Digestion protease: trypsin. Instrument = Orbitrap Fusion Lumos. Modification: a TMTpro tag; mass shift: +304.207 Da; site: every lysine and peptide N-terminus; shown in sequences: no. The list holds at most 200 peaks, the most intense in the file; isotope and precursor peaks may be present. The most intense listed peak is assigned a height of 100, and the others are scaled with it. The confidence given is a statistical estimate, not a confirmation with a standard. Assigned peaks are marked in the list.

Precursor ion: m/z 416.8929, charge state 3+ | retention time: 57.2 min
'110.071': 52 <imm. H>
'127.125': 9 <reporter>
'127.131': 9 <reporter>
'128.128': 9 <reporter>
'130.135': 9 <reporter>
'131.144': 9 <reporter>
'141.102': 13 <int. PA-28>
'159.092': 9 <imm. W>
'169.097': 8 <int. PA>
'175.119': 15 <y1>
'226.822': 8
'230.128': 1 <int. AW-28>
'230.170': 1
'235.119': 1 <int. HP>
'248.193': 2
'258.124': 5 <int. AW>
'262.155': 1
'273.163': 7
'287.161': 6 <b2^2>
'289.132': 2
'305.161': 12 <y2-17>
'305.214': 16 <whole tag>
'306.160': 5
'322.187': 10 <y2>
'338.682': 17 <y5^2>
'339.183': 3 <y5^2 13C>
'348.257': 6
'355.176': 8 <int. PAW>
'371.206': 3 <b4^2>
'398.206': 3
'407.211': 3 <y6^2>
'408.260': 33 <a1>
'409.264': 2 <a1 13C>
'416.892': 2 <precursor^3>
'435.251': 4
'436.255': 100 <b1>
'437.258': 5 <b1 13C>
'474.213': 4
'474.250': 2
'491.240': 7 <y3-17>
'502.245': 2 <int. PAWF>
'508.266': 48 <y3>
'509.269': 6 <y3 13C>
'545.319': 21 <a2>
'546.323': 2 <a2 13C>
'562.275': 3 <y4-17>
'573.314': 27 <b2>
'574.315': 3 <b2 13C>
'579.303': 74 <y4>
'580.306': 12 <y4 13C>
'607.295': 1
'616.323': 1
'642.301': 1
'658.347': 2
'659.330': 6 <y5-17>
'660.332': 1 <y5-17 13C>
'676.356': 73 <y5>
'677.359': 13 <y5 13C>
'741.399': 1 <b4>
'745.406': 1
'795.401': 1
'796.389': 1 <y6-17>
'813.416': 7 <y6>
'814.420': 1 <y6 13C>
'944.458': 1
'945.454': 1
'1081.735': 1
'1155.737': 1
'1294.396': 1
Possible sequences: {"MHPAWFR": 0.99}
PTMs: only the fixed ones
Molecular formula: C53[13C]7H86N14[15N]2O11S
Theoretical neutral mass: 1247.6558 Da
Precursor error: +0.8 ppm
Intensity explained: 93%
Cleavages seen: 6 of 6
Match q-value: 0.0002
Observed mass: 1247.657 Da
Stretches of unproven order: none